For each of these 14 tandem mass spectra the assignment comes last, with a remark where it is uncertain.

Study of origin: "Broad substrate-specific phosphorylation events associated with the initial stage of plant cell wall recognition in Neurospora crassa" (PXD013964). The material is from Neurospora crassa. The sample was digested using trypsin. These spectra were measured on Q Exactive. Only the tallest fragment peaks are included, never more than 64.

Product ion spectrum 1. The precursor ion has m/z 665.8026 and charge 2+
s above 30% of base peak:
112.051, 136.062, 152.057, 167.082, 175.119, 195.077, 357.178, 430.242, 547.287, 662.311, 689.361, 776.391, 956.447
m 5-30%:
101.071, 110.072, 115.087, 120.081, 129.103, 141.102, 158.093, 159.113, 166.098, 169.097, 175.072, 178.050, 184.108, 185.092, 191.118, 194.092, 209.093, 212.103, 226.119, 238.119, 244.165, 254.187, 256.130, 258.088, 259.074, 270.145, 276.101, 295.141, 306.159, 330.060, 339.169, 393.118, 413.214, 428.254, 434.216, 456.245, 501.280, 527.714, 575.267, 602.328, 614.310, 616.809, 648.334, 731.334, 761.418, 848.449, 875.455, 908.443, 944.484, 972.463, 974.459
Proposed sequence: S[Phospho]VSESITPSTSR
ID confidence: 0.80
Alternative assignments: SVS[Phospho]ESITPSTSR (0.10)
Organism: Neurospora crassa
Marked peaks, assuming the first: 175.119 = y1, 547.287 = y5, 848.449 = y8, 648.334 = y6, 169.097 = b2-H3PO4, 256.130 = b3-H3PO4, 761.418 = y7, 158.093 = y1-NH3, 616.809 = precursor-H3PO4(2+)
Probably co-isolated: SSLS[Phospho]VSSTAPSAR, charge 2, m/z 665.31; its peaks: 175.072 = b2, 430.242 = y4, 501.280 = y5, 602.328 = y6, 689.361 = y7, 776.391 = y8

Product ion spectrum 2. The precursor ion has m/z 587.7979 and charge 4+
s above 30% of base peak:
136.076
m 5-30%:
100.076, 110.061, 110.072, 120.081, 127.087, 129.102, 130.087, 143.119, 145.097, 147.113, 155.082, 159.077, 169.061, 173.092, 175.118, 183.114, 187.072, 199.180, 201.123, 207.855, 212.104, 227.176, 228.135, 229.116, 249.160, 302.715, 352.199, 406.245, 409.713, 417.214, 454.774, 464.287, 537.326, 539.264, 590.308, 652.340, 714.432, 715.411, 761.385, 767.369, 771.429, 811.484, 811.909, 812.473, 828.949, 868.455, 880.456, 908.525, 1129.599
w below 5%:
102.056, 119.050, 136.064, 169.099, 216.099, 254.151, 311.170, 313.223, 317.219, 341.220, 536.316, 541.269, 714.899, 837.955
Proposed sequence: EGLYLDIDRPST[Phospho]PPGGIRPSK
ID confidence: 0.60
Alternative assignments: EGLYLDIDRPS[Phospho]TPPGGIRPSK (0.25); EGLY[Phospho]LDIDRPSTPPGGIRPSK (0.05)
Organism: Neurospora crassa
Marked peaks, assuming the first: 136.076 = imm. Y, 811.484 = y8, 129.102 = y1-H2O, 228.135 = internal GGI, 147.113 = y1, 187.072 = b2, 454.774 = y9(2+), 908.525 = y9, 714.432 = y7, 406.245 = y8(2+), 130.087 = y1-NH3, 169.061 = b2-H2O, 159.077 = a2, 212.104 = internal PGG, 102.056 = a1, 837.955 = y16-H3PO4(2+)

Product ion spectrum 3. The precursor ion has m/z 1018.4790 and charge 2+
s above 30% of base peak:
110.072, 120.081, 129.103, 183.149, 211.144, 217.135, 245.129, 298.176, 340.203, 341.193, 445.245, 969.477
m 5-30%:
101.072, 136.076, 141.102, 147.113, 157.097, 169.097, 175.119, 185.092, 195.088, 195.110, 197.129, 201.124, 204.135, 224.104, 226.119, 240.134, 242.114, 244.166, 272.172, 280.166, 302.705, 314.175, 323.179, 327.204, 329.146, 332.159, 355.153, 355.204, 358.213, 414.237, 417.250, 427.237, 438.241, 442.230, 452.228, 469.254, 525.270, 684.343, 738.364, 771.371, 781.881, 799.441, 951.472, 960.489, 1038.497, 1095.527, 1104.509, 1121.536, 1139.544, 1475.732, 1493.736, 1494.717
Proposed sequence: FPISPSGITS[Phospho]PTSSQQHGK
ID confidence: 0.98
Share of listed intensity explained: 72%
Organism: Neurospora crassa
Marked peaks: 245.129 = b2, 969.477 = y9, 217.135 = a2, 445.245 = b4, 298.176 = internal PIS, 120.081 = imm. F, 341.193 = y3, 183.149 = internal PI-CO, 110.072 = imm. H, 129.103 = y1-H2O, 340.203 = b3-H2O, 211.144 = internal PI, 427.237 = b4-H2O, 280.166 = internal PIS-H2O, 204.135 = y2, 684.343 = y6, 242.114 = internal PSG, 185.092 = internal SP, 358.213 = b3, 951.472 = y9-H2O, 771.371 = y7, 1139.544 = y11-H3PO4, 201.124 = internal IS, 1038.497 = y10-H3PO4, 417.250 = a4, 1493.736 = y15-H3PO4, 147.113 = y1, 329.146 = internal SPSG, 452.228 = y4-NH3, 157.097 = internal SP-CO, 224.104 = internal PSG-H2O, 195.088 = internal HG, 101.072 = imm. Q, 799.441 = b8, 469.254 = y4

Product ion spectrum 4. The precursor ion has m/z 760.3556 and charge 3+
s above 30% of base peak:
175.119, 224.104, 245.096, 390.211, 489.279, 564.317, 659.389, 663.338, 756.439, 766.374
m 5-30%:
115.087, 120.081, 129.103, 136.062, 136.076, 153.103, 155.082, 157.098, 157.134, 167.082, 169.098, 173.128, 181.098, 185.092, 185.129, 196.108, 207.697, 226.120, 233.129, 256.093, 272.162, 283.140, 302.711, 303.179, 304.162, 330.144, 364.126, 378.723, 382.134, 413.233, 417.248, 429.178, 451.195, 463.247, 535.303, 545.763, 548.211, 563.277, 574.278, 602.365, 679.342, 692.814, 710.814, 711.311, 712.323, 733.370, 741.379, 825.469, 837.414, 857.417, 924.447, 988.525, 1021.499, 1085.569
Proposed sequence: AISPM[Oxidation]PSPANGGPYS[Phospho]PGLVSQR
ID confidence: 0.99
Share of listed intensity explained: 34%
Organism: Neurospora crassa
Marked peaks: 756.439 = y7, 175.119 = y1, 390.211 = y3, 489.279 = y4, 659.389 = y6, 157.134 = a2, 413.233 = y8-H3PO4(2+), 185.129 = b2, 602.365 = y5, 378.723 = y7(2+), 988.525 = y9-H3PO4, 1085.569 = y10-H3PO4, 283.140 = internal PAN, 303.179 = y2, 272.162 = b3, 136.076 = imm. Y, 741.379 = y15-H3PO4(2+)

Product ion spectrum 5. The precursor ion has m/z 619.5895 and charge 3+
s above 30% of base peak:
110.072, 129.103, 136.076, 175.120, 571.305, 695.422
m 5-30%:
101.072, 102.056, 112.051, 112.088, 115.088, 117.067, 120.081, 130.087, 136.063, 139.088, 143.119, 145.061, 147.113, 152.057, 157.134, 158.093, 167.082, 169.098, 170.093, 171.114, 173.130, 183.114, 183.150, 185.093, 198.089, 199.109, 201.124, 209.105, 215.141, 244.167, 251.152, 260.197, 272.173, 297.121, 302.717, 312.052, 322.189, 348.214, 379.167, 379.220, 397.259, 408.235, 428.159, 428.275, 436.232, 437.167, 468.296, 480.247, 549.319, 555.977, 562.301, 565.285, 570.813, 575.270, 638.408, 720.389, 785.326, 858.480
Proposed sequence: SGTS[Phospho]YGAGS[Phospho]AYGGIAHLK
ID confidence: 0.20
Alternative assignments: SGT[Phospho]S[Phospho]YGAGSAYGGIAHLK (0.20); SGTS[Phospho]Y[Phospho]GAGSAYGGIAHLK (0.15); SGT[Phospho]SYGAGS[Phospho]AYGGIAHLK (0.10)
Marked peaks, assuming the first: 136.076 = imm. Y, 110.072 = imm. H, 129.103 = y1-H2O, 695.422 = y7, 147.113 = y1, 468.296 = y4, 130.087 = y1-NH3, 397.259 = y3, 260.197 = y2, 858.480 = y8, 145.061 = b2, 322.189 = internal IAH, 348.214 = y7(2+), 117.067 = a2

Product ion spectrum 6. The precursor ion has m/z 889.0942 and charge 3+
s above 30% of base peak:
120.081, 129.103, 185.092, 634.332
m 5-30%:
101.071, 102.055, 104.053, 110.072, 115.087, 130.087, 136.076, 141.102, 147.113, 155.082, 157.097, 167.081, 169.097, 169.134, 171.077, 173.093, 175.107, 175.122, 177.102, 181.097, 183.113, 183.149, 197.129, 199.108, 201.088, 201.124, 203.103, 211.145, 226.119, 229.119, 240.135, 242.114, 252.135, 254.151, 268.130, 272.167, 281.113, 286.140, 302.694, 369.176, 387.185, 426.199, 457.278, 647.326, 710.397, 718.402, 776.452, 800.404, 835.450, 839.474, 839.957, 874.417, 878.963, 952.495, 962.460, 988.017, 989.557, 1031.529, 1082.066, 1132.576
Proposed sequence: TTTTTSAFSSFPAIRPTPS[Phospho]PFASGR
ID confidence: 0.80
Alternative assignments: TTTTTSAFSSFPAIRPT[Phospho]PSPFASGR (0.15)
Organism: Neurospora crassa
Marked peaks, assuming the first: 120.081 = imm. F, 185.092 = b2-H2O, 634.332 = y6, 952.495 = y18-H3PO4(2+), 175.122 = y1, 1031.529 = y20-H3PO4(2+), 286.140 = b3-H2O, 203.103 = b2, 878.963 = y17-H3PO4(2+), 169.097 = internal PA, 988.017 = y19-H3PO4(2+), 718.402 = y14-H3PO4(2+), 175.107 = a2, 835.450 = y16-H3PO4(2+), 387.185 = b4-H2O, 1082.066 = y21-H3PO4(2+), 800.404 = y8-H3PO4, 141.102 = internal PA-CO, 1132.576 = y22-H3PO4(2+), 199.108 = internal PT, 181.097 = internal PT-H2O

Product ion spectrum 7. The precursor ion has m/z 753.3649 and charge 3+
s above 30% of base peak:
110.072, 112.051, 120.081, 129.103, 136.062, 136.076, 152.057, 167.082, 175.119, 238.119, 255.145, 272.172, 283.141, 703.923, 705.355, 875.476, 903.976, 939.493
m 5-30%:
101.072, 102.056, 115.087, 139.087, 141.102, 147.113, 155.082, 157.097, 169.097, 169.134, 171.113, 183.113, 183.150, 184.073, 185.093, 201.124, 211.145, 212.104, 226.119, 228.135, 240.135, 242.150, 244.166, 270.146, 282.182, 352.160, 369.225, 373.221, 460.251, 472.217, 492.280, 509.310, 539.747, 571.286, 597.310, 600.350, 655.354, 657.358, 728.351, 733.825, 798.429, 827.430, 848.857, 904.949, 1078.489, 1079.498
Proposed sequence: NS[Phospho]VAGPGPNAAAQAAVTAAMRPR
ID confidence: 0.90
Share of listed intensity explained: 26%
Organism: Neurospora crassa
Marked peaks: 175.119 = y1, 903.976 = y19(2+), 255.145 = y2-NH3, 939.493 = y20(2+), 272.172 = y2, 283.141 = b3-H3PO4, 242.150 = internal AAV, 798.429 = y16(2+), 184.073 = b2-H3PO4, 101.072 = imm. Q, 657.358 = y13(2+), 226.119 = internal AGP, 212.104 = internal GPG, 228.135 = internal VAG

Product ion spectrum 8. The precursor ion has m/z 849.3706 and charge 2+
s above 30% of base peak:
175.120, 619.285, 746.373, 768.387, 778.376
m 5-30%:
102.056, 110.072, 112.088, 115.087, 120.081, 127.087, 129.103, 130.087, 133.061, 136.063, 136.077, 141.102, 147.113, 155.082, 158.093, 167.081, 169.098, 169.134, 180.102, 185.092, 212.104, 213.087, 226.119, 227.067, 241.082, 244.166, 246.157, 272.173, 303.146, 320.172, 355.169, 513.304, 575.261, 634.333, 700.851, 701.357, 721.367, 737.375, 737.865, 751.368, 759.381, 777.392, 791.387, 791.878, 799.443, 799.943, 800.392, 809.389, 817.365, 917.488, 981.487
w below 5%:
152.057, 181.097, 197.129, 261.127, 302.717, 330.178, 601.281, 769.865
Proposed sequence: YRETS[Phospho]PVSFGM[Oxidation]TAR
ID confidence: 0.85
Alternative assignments: YRET[Phospho]SPVSFGM[Oxidation]TAR (0.05)
Share of listed intensity explained: 30%
Organism: Neurospora crassa
Marked peaks, assuming the first: 619.285 = b5-H3PO4, 175.120 = y1, 917.488 = y9-CH4SO, 800.392 = precursor-H3PO4(2+), 303.146 = b2-NH3, 136.077 = imm. Y, 120.081 = imm. F, 320.172 = b2, 102.056 = imm. E, 981.487 = y9, 246.157 = y2, 721.367 = y7-CH4SO, 158.093 = y1-NH3, 112.088 = imm. R-NH3, 634.333 = y6-CH4SO, 330.178 = y3-NH3

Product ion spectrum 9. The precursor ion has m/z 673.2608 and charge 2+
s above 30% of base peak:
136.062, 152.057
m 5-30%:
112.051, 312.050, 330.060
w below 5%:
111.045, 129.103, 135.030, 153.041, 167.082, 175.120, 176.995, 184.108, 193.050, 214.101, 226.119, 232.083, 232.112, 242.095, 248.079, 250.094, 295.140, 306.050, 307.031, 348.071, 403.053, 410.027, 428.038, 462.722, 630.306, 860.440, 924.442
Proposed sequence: QMPQS[Phospho]PM[Oxidation]QM[Oxidation]R
ID confidence: 0.55
Marked peaks: 630.306 = y5-CH4SO, 175.120 = y1, 232.112 = a2, 242.095 = b2-H2O

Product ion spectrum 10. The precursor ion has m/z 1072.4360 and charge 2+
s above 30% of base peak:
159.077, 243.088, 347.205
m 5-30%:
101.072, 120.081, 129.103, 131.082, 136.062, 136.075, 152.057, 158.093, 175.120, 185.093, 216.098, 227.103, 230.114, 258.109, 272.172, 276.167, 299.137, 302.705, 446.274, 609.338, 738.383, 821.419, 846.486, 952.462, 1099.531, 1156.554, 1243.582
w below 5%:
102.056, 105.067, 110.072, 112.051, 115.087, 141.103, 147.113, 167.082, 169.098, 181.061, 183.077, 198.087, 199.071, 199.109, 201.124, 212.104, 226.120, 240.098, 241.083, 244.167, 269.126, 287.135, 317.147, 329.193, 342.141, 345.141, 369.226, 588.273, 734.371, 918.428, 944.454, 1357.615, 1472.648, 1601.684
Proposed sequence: SAASQEDNSGFMT[Phospho]EYVATR
ID confidence: 0.99
Share of listed intensity explained: 58%
Organism: Neurospora crassa
Marked peaks: 347.205 = y3, 159.077 = b2, 175.120 = y1, 230.114 = b3, 446.274 = y4, 952.462 = y8-H3PO4, 216.098 = internal SQ, 609.338 = y5, 276.167 = y2, 821.419 = y7-H3PO4, 1156.554 = y10-H3PO4, 131.082 = a2, 120.081 = imm. F, 1243.582 = y11-H3PO4, 101.072 = imm. Q, 299.137 = b4-H2O, 738.383 = y6, 136.075 = imm. Y, 158.093 = y1-NH3, 258.109 = internal QE, 1099.531 = y9-H3PO4, 212.104 = b3-H2O, 317.147 = b4, 1472.648 = y13-H3PO4, 345.141 = internal SQE, 1357.615 = y12-H3PO4, 240.098 = internal QE-H2O, 329.193 = y3-H2O, 1601.684 = y14-H3PO4, 269.126 = internal ASQ-H2O, 102.056 = imm. E, 198.087 = internal SQ-H2O, 287.135 = internal ASQ

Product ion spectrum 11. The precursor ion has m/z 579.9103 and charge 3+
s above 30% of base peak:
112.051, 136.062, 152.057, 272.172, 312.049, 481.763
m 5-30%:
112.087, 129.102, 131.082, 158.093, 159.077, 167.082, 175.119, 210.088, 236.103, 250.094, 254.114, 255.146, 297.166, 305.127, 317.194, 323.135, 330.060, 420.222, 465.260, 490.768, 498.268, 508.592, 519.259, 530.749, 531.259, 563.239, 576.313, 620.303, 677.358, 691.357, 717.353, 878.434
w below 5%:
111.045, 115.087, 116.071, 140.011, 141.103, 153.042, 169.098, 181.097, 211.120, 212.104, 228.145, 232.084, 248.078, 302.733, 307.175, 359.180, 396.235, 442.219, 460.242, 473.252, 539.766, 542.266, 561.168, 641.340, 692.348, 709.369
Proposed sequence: SASRAS[Phospho]VTT[Phospho]PTSDAAR
ID confidence: 0.40
Alternative assignments: SASRASVT[Phospho]T[Phospho]PTSDAAR (0.25); SASRAS[Phospho]VT[Phospho]TPTSDAAR (0.20)
Organism: Neurospora crassa
Marked peaks, assuming the first: 175.119 = y1, 159.077 = b2, 717.353 = y7, 620.303 = y6, 317.194 = y3, 519.259 = y5, 131.082 = a2, 158.093 = y1-NH3, 112.087 = imm. R-NH3, 228.145 = y2-H2O, 641.340 = b7-H3PO4, 359.180 = y7(2+), 542.266 = b6-H3PO4, 473.252 = b5

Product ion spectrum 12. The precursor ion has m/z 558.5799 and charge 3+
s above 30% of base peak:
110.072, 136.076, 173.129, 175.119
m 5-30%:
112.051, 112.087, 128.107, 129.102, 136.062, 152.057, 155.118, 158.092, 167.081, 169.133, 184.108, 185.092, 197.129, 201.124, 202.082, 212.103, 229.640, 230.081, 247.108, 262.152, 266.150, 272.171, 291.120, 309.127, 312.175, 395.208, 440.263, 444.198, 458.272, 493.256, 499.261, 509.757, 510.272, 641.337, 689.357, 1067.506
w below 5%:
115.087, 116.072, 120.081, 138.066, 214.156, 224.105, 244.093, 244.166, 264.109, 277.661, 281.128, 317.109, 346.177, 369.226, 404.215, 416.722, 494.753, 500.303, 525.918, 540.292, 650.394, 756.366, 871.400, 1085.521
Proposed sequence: SINGHPVDDNS[Phospho]PVSR
ID confidence: 0.95
Share of listed intensity explained: 40%
Organism: Neurospora crassa
Marked peaks: 173.129 = a2, 110.072 = imm. H, 175.119 = y1, 458.272 = y4, 1067.506 = y10-H3PO4, 440.263 = y4-H2O, 201.124 = b2, 112.087 = imm. R-NH3, 262.152 = y2, 641.337 = y6-H3PO4, 158.092 = y1-NH3, 229.640 = y4(2+), 525.918 = precursor-H3PO4(3+), 871.400 = y8-H3PO4, 756.366 = y7-H3PO4

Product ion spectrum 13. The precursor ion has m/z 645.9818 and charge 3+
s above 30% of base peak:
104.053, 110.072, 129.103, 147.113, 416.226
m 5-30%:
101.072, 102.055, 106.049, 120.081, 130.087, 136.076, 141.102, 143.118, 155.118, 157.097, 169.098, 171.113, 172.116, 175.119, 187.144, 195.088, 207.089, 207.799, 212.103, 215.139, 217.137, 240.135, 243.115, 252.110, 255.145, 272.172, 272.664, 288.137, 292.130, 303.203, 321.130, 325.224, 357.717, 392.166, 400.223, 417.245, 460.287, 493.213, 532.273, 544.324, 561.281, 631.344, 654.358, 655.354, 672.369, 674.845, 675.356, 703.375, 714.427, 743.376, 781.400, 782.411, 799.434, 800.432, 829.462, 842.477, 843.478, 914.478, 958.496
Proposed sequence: GLS[Phospho]LHGAYVEDGLKGSPR
ID confidence: 0.99
Share of listed intensity explained: 29%
Organism: Neurospora crassa
Marked peaks: 110.072 = imm. H, 416.226 = y4, 136.076 = imm. Y, 544.324 = y5, 240.135 = b3-H3PO4, 357.717 = y7(2+), 175.119 = y1, 143.118 = a2, 714.427 = y7, 674.845 = y13(2+), 743.376 = y14(2+), 272.664 = y5(2+), 102.055 = imm. E, 958.496 = y9, 272.172 = y2, 171.113 = b2, 292.130 = internal GAY, 781.400 = b8-H3PO4, 255.145 = y2-NH3

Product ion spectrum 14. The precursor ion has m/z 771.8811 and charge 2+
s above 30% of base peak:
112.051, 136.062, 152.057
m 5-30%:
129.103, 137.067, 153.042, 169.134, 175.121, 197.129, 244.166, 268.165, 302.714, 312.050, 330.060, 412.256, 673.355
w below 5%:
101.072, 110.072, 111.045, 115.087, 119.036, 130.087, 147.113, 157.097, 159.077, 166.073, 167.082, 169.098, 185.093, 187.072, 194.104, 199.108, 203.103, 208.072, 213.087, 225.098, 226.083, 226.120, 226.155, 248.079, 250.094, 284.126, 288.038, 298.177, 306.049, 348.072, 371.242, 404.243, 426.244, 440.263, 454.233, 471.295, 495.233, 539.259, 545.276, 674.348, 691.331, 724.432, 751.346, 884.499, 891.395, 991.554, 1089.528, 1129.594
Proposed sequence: GEPVAPST[Phospho]PSKPAPK
ID confidence: 0.75
Alternative assignments: GEPVAPS[Phospho]TPSKPAPK (0.10)
Organism: Neurospora crassa
Marked peaks, assuming the first: 129.103 = y1-H2O, 244.166 = y2, 412.256 = y4, 724.432 = y7, 147.113 = y1, 298.177 = y3-NH3, 454.233 = b5, 991.554 = y10-H3PO4, 159.077 = a2, 187.072 = b2, 284.126 = b3, 130.087 = y1-NH3, 404.243 = y8-H3PO4(2+), 545.276 = y10(2+), 1089.528 = y10, 226.155 = y2-H2O